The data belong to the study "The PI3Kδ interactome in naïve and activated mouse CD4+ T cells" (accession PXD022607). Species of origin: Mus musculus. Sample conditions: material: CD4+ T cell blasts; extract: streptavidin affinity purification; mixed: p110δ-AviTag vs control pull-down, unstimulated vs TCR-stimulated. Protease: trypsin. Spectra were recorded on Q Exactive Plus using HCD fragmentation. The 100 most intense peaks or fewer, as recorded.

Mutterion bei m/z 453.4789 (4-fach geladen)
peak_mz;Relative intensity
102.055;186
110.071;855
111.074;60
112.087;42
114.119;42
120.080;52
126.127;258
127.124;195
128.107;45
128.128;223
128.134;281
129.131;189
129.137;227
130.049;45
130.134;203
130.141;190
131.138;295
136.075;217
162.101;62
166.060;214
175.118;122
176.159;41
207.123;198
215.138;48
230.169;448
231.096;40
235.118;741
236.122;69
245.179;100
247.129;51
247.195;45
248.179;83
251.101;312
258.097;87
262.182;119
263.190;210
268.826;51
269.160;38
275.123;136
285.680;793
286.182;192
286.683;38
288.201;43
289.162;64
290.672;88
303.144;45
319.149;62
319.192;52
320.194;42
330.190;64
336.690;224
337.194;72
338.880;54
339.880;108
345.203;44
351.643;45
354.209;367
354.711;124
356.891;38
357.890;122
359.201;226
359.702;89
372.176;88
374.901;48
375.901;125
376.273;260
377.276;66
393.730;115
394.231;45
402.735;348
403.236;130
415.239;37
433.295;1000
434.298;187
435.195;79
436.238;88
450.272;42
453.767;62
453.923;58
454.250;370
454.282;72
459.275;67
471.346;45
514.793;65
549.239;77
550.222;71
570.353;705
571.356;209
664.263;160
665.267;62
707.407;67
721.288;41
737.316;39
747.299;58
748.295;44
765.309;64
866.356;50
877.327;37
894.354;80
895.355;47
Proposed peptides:
1. DYRDNTELPHHGK[TMT6plex]: secure, 99%
Mods: a TMT 6/10/11-plex tag on K13
Formula: C75[13C]4H120N23[15N]O25
Monoisotopic mass: 1809.8961 Da
Error: -5.3 ppm
Share of listed intensity explained: 73%
Cleavages seen: 10 of 12
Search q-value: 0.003
Observed mass: 1809.886 Da
Order taken from the database: D1-R3
Peak labels: imm(E) at 102.055, imm(H) at 110.071, imm(H) M+1 at 111.074, imm(R-NH3) at 112.087, tag reporter at 126.127, tag reporter at 127.124, tag reporter at 128.128, tag reporter at 128.134, tag reporter at 129.131, tag reporter at 129.137, tag reporter at 130.134, tag reporter at 130.141, tag reporter at 131.138, imm(Y) at 136.075, int PH-CO at 207.123, cleaved tag at 230.169, int TE at 231.096, int PH at 235.118, int PH M+1 at 236.122, int HH-CO at 247.129, a(2) at 251.101, y(5)(3+) at 268.826, y(5)(3+) M+1 at 269.160, int HH at 275.123, y(3)(2+) at 285.680, y(3)(2+) M+1 at 286.182, y(3)(2+) M+2 at 286.683, y(4)(2+) at 354.209, y(4)(2+) M+1 at 354.711, int PHH at 372.176, y(1) at 376.273, y(1) M+1 at 377.276, y(5)(2+) at 402.735, y(5)(2+) M+1 at 403.236, y(2) at 433.295, y(2) M+1 at 434.298, b(3) at 435.195, y(6)(2+) at 459.275, y(7)-H2O(2+) at 514.793, int YRDN at 549.239, b(4) at 550.222, y(3) at 570.353, y(3) M+1 at 571.356, b(5) at 664.263, b(5) M+1 at 665.267, y(4) at 707.407, a(6) at 737.316, b(6)-H2O at 747.299, b(6) at 765.309, a(7) at 866.356, b(7)-NH3 at 877.327, b(7) at 894.354, b(7) M+1 at 895.355